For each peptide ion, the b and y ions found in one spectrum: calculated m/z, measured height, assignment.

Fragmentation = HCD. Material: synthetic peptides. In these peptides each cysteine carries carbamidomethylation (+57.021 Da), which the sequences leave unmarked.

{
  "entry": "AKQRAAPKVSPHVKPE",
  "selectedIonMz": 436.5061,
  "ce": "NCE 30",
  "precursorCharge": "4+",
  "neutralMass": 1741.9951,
  "mz": [110.0708, 148.0604, 187.1077, 200.1394, 242.6532, 245.1132, 278.1717, 305.1714, 313.6903, 328.1979, 346.5453, 353.6978, 362.2166, 373.2082, 378.8962, 396.8960, 397.2138, 424.5826, 426.2641, 446.7480, 457.6053, 472.2766, 472.6088, 475.7983, 484.2990, 500.3037, 510.7955, 515.2950, 519.3143, 532.6546, 555.3362, 557.9933, 559.3218, 567.8408, 594.8404, 609.3355, 626.3733, 630.3589, 636.3702, 685.9044, 706.3882, 793.4203, 851.5210, 892.4887, 1020.5837],
  "y": [0.060, 0.070, 0.020, 0.080, 0.040, 0.990, 0.110, 0.180, 0.240, 0.010, 0.030, 0.360, 0.080, 0.520, 0.040, 0.030, 0.100, 0.200, 0.110, 0.120, 0.050, 0.250, 0.070, 0.060, 0.040, 0.080, 0.140, 1.000, 0.100, 0.030, 0.140, 0.280, 0.350, 0.020, 0.020, 0.140, 0.240, 0.020, 0.130, 0.070, 0.140, 0.100, 0.020, 0.070, 0.010],
  "assignment": ["imm(H)", "y1", "y3(2+)", "b2", "b4(2+)", "y2", "b5(2+)", "y5(2+)", "b6(2+)", "b3", "b10(3+)", "y6(2+)", "b7(2+)", "y3", "b11(3+)", "y11(3+)", "y7(2+)", "b12(3+)", "b8(2+)", "y8(2+)", "b13(3+)", "y4", "y13(3+)", "b9(2+)", "b4", "b14(3+)", "y9(2+)", "y14(3+)", "b10(2+)", "b15(3+)", "b5", "y15(3+)", "y10(2+)", "b11(2+)", "y11(2+)", "y5", "b6", "y12(2+)", "b12(2+)", "b13(2+)", "y6", "y7", "b8", "y8", "y9"]
}

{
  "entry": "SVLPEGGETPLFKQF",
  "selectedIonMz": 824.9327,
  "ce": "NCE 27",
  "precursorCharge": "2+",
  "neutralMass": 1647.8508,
  "mz": [187.1077, 294.1448, 300.1918, 422.2398, 569.3082, 640.3301, 675.3405, 731.8824, 779.4450, 870.4203, 880.4927, 1066.5568, 1080.5571, 1123.5782, 1227.6256, 1252.6208, 1349.6736, 1462.7577],
  "y": [0.270, 0.070, 0.110, 0.110, 0.050, 0.020, 1.000, 0.240, 0.140, 0.030, 0.030, 0.020, 0.010, 0.070, 0.020, 0.030, 0.280, 0.020],
  "assignment": ["b2", "y2", "b3", "y3", "y4", "b7", "y12(2+)", "y13(2+)", "y6", "b9", "y7", "y9", "b11", "y10", "b12", "y11", "y12", "y13"]
}

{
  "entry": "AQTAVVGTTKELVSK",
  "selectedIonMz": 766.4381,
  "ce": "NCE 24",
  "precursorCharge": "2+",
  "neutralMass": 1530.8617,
  "mz": [147.1128, 200.1030, 234.1448, 301.1506, 333.2133, 372.1878, 446.2973, 471.2562, 531.3137, 570.3246, 575.3399, 580.8479, 600.3351, 616.3665, 666.8903, 703.4349, 730.9196, 804.4825, 905.5302, 962.5517, 1061.6201, 1086.5790, 1160.6885, 1199.6631, 1231.7256, 1298.7314, 1332.7733, 1385.7634],
  "y": [0.110, 0.310, 0.370, 0.170, 0.090, 0.280, 0.060, 0.390, 0.040, 0.170, 0.060, 0.050, 0.030, 0.200, 0.680, 0.060, 0.080, 0.080, 0.100, 1.000, 0.920, 0.080, 0.360, 0.100, 0.180, 0.210, 0.280, 0.050],
  "assignment": ["y1", "b2", "y2", "b3", "y3", "b4", "y4", "b5", "y10(2+)", "b6", "y5", "y11(2+)", "b12(2+)", "y12(2+)", "y13(2+)", "y6", "y14(2+)", "y7", "y8", "y9", "y10", "b11", "y11", "b12", "y12", "b13", "y13", "b14"]
}

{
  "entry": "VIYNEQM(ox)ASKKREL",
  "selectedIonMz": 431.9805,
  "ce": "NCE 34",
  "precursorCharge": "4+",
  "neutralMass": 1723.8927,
  "mz": [132.1019, 213.1598, 273.1739, 337.2214, 376.2231, 380.7374, 416.2560, 417.2456, 489.7737, 490.2660, 545.3406, 553.8030, 618.3243, 619.3086, 673.4355, 675.3457, 756.8774, 760.4676, 831.5047, 978.5401, 1106.5986],
  "y": [0.200, 1.000, 0.030, 0.130, 0.180, 0.320, 0.580, 0.600, 0.790, 0.520, 0.530, 0.320, 0.480, 0.240, 0.370, 0.740, 0.280, 0.540, 0.470, 0.120, 0.050],
  "assignment": ["y1", "b2", "y4(2+)", "y5(2+)", "b3", "y6(2+)", "y7(2+)", "y3", "y8(2+)", "b4", "y4", "y9(2+)", "y10(2+)", "b5", "y5", "y11(2+)", "y12(2+)", "y6", "y7", "y8", "y9"]
}

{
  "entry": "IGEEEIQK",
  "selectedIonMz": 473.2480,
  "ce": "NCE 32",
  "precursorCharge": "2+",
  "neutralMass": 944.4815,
  "mz": [147.1128, 171.1128, 275.1714, 300.1554, 388.1953, 388.2554, 416.7060, 429.1980, 517.2980, 558.2406, 646.3406, 671.3246, 775.3832, 832.4047],
  "y": [0.130, 0.140, 0.110, 0.020, 0.010, 0.070, 0.010, 0.020, 0.060, 0.050, 0.120, 0.010, 0.190, 1.000],
  "assignment": ["y1", "b2", "y2", "b3", "y6(2+)", "y3", "y7(2+)", "b4", "y4", "b5", "y5", "b6", "y6", "y7"]
}

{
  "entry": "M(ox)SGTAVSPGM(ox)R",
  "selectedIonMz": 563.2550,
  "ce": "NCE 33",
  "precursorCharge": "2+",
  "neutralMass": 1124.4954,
  "mz": [175.1190, 235.0747, 292.0962, 379.1758, 393.1439, 464.1810, 476.2286, 563.2606, 662.3290, 733.3661, 834.4138, 891.4353, 978.4673],
  "y": [0.050, 0.440, 0.090, 0.030, 0.090, 0.080, 0.410, 1.000, 0.530, 0.400, 0.170, 0.300, 0.140],
  "assignment": ["y1", "b2", "b3", "y3", "b4", "b5", "y4", "y5", "y6", "y7", "y8", "y9", "y10"]
}

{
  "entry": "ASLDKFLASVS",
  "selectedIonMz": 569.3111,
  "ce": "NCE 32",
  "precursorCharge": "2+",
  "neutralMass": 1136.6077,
  "mz": [106.0499, 159.0764, 205.1183, 258.1448, 272.1605, 292.1503, 363.1874, 387.1874, 388.2211, 423.7396, 467.2556, 476.2715, 490.2766, 515.2824, 662.3508, 751.4349, 775.4349, 846.4720, 866.4618, 933.5040, 979.5459, 1032.5724, 1066.5779],
  "y": [0.320, 0.320, 0.670, 0.020, 0.050, 0.090, 0.060, 0.160, 0.050, 0.040, 0.070, 0.040, 0.030, 0.150, 0.490, 0.070, 0.640, 0.500, 0.150, 1.000, 0.090, 0.030, 0.010],
  "assignment": ["y1", "b2", "y2", "b5(2+)", "b3", "y3", "y4", "b4", "b7(2+)", "b8(2+)", "b9(2+)", "y5", "y9(2+)", "b5", "b6", "y7", "b7", "b8", "y8", "b9", "y9", "b10", "y10"]
}

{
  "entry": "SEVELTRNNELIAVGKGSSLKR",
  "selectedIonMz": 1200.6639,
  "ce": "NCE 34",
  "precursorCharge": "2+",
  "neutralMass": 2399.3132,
  "mz": [175.1190, 217.0819, 303.2139, 316.1503, 416.2980, 445.1929, 647.3835, 775.4785, 832.4999, 871.5052, 922.0291, 929.4687, 931.5684, 978.5711, 1002.6055, 1043.5116, 1049.5605, 1092.6266, 1113.6080, 1115.6896, 1172.5542, 1228.7736, 1285.6383, 1357.8162, 1398.7223, 1469.7594, 1471.8591, 1568.8279, 1585.9020],
  "y": [1.000, 0.140, 0.040, 0.100, 0.060, 0.130, 0.160, 0.060, 0.240, 0.040, 0.070, 0.040, 0.080, 0.290, 0.190, 0.050, 0.110, 0.460, 0.090, 0.090, 0.190, 0.190, 0.080, 0.060, 0.070, 0.070, 0.070, 0.100, 0.080],
  "assignment": ["y1", "b2", "y2", "b3", "y3", "b4", "y6", "y7", "y8", "y16(2+)", "y17(2+)", "b8", "y9", "y18(2+)", "y10", "b9", "b20(2+)", "y20(2+)", "b21(2+)", "y11", "b10", "y12", "b11", "y13", "b12", "b13", "y14", "b14", "y15"]
}

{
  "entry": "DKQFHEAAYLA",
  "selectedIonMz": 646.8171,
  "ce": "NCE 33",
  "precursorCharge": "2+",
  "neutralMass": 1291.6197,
  "mz": [203.1390, 244.1292, 328.6612, 366.2024, 372.1878, 393.1825, 428.7010, 464.2196, 519.2562, 545.7513, 602.2933, 637.3192, 656.3151, 774.3781, 785.3577, 856.3948, 927.4319, 1090.4952, 1203.5793],
  "y": [0.990, 0.130, 0.040, 0.050, 0.100, 0.190, 0.550, 1.000, 0.060, 0.390, 0.060, 0.010, 0.160, 0.040, 0.130, 0.160, 0.610, 0.550, 0.010],
  "assignment": ["y2", "b2", "b5(2+)", "y3", "b3", "b6(2+)", "b7(2+)", "b8(2+)", "b4", "b9(2+)", "b10(2+)", "y6", "b5", "y7", "b6", "b7", "b8", "b9", "b10"]
}

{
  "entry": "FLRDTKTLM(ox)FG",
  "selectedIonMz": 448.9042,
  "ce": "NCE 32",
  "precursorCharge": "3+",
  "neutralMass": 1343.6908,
  "mz": [223.1077, 261.1598, 266.6476, 370.1431, 381.2189, 417.2609, 431.7427, 488.2847, 532.2878, 561.8024, 599.3184, 633.3355, 761.4304],
  "y": [0.682, 0.045, 0.045, 0.091, 0.045, 0.091, 0.136, 0.273, 1.000, 0.091, 0.045, 0.136, 0.227],
  "assignment": ["y2", "b2", "b4(2+)", "y3", "b6(2+)", "b3", "b7(2+)", "b8(2+)", "b4", "b9(2+)", "y10(2+)", "b5", "b6"]
}

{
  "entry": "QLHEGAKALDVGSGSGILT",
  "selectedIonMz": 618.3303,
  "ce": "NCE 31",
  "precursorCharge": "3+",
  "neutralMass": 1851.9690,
  "mz": [120.0655, 233.1496, 242.1499, 283.1401, 379.2088, 382.7061, 418.2247, 474.7667, 508.2514, 532.2802, 565.2729, 581.8144, 610.3251, 636.3100, 653.8411, 682.3519, 691.3621, 725.8679, 754.3786, 764.4050, 810.9207, 835.4421, 867.4626, 948.5261, 1063.5531, 1162.6215, 1219.6429, 1507.7500],
  "y": [0.840, 1.000, 0.080, 0.020, 0.160, 0.010, 0.020, 0.030, 0.090, 0.120, 0.030, 0.080, 0.080, 0.130, 0.090, 0.090, 0.030, 0.100, 0.960, 0.040, 0.360, 0.030, 0.050, 0.040, 0.060, 0.040, 0.020, 0.020],
  "assignment": ["y1", "y2", "b2", "b5(2+)", "b3", "b7(2+)", "b8(2+)", "b9(2+)", "b4", "b10(2+)", "b5", "b11(2+)", "b12(2+)", "b6", "b13(2+)", "b14(2+)", "y8", "b15(2+)", "b16(2+)", "b7", "b17(2+)", "b8", "b18(2+)", "b9", "b10", "b11", "b12", "b16"]
}

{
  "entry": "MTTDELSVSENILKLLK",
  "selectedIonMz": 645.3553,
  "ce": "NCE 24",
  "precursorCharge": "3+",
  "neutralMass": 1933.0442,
  "mz": [147.1128, 233.0954, 373.2809, 449.1701, 501.3759, 529.3344, 578.2126, 578.8687, 614.4600, 622.3846, 678.9267, 743.4480, 800.9614, 841.5870, 851.4853, 902.0091, 970.6295, 1057.6616, 1243.7620],
  "y": [0.020, 0.240, 0.020, 0.020, 0.010, 0.020, 0.010, 0.010, 0.020, 0.080, 0.070, 0.070, 0.160, 0.010, 1.000, 0.570, 0.010, 0.030, 0.010],
  "assignment": ["y1", "b2", "y3", "b4", "y4", "y9(2+)", "b5", "y10(2+)", "y5", "y11(2+)", "y12(2+)", "y13(2+)", "y14(2+)", "y7", "y15(2+)", "y16(2+)", "y8", "y9", "y11"]
}

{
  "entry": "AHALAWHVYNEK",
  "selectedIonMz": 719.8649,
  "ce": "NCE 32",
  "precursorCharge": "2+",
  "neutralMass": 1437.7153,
  "mz": [147.1128, 209.1033, 276.1554, 280.1404, 390.1983, 393.2245, 394.2036, 443.7378, 464.2616, 525.2694, 553.2617, 580.2984, 582.2909, 615.8170, 646.8122, 650.3409, 652.3301, 684.3464, 787.3998, 789.3890, 886.4683, 975.4683, 1046.5054, 1049.5316, 1159.5895, 1163.5745, 1230.6266, 1292.6171],
  "y": [0.050, 1.000, 0.060, 0.640, 0.110, 0.170, 0.060, 0.030, 0.160, 0.010, 0.250, 0.010, 0.030, 0.050, 0.030, 0.090, 0.170, 0.120, 0.090, 0.200, 0.070, 0.160, 0.200, 0.020, 0.190, 0.020, 0.300, 0.010],
  "assignment": ["y1", "b2", "y2", "b3", "y3", "b4", "b7(2+)", "b8(2+)", "b5", "b9(2+)", "y4", "y9(2+)", "b10(2+)", "y10(2+)", "b11(2+)", "b6", "y5", "y11(2+)", "b7", "y6", "b8", "y7", "y8", "b9", "y9", "b10", "y10", "b11"]
}